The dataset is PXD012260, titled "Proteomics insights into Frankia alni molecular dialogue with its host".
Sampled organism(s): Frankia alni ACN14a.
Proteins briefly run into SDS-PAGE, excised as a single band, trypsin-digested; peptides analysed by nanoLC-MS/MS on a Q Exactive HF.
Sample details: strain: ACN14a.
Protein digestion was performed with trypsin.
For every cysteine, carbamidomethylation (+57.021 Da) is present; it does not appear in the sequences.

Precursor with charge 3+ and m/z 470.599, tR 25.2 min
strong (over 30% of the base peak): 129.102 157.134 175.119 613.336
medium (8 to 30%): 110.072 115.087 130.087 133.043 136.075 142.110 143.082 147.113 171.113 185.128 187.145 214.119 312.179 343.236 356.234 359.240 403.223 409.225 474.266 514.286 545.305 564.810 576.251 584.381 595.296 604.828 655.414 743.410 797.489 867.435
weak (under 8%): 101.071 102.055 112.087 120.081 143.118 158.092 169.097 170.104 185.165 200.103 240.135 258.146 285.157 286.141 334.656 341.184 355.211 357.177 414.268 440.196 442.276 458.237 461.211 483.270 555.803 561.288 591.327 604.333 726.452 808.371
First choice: ALPTRQPTADALR [confident]
Modifications: none | Matched intensity: 46% | Neutral mass: 1408.775 Da | Order taken from the database: A1-L2, R5-Q6, P7-T8, A11-L12
Ion assignments: 175.119 [y1], 359.240 [y3], 474.266 [y4], 545.305 [y5], 743.410 [y7], 514.286 [y9²⁺], 564.810 [y10²⁺], 613.336 [y11²⁺], 409.225 [y11³⁺], 185.128 [b2], 158.092 [y1-NH3], 555.803 [y10-H2O²⁺], 604.333 [y11-H2O²⁺], 604.828 [y11-NH3²⁺], 157.134 [a2], 355.211 [PTR internal], 483.270 [PTRQ internal], 101.071 [imm. Q], 112.087 [imm. R-NH3]